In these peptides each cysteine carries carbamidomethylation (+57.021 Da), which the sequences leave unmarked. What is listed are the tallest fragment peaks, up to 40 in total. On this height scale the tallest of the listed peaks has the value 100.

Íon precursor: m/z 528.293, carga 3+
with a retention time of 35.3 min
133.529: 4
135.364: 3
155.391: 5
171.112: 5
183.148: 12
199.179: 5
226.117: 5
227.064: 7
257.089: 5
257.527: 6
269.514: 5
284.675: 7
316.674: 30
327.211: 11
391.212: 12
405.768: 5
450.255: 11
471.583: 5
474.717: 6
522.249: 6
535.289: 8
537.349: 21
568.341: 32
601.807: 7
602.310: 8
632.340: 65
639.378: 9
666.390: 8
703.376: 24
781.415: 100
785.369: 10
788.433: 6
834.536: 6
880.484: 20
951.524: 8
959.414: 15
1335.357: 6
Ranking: {"RGLPIEDVAPAGM[Oxidation]LK": 0.99}
Modified residues: oxidation on M13
Elemental formula: C69H119N19O21S
Share of listed intensity explained: 72%
Cleavages seen: 7 of 14
From protein: Small ribosomal subunit protein uS5 (rpsE, A0QSG6)
Protein's organism: Mycolicibacterium smegmatis
Observed mass: 1581.857 Da
Stretches of unproven order: R1-L3, P4-I5, A11-K15
Identified fragments: GL internal at 171.112; PAG internal at 226.117; y6-CH4SO++ at 284.675; y6++ at 316.674; b3 at 327.211; b7++ at 391.212; y5 at 535.289; b5 at 537.349; y6-CH4SO at 568.341; y6 at 632.340; y7-CH4SO at 639.378; b6 at 666.390; y7 at 703.376; b7 at 781.415; b8 at 880.484; b9 at 951.524

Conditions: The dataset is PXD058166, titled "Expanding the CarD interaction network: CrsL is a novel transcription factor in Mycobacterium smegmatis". Species: Mycolicibacterium smegmatis. Sample details: material: cells; genotype: ApeB-FLAG; treatment: anhydrotetracycline induction; dose: 10 ng/mL anhydrotetracycline; time: stationary phase (24 h); medium: Middlebrook 7H9 with 0.2% glycerol and 0.05% Tween 80; extract: anti-FLAG immunoprecipitation eluate. Protease used: trypsin. Instrument = Orbitrap Fusion Lumos; fragmentation = HCD.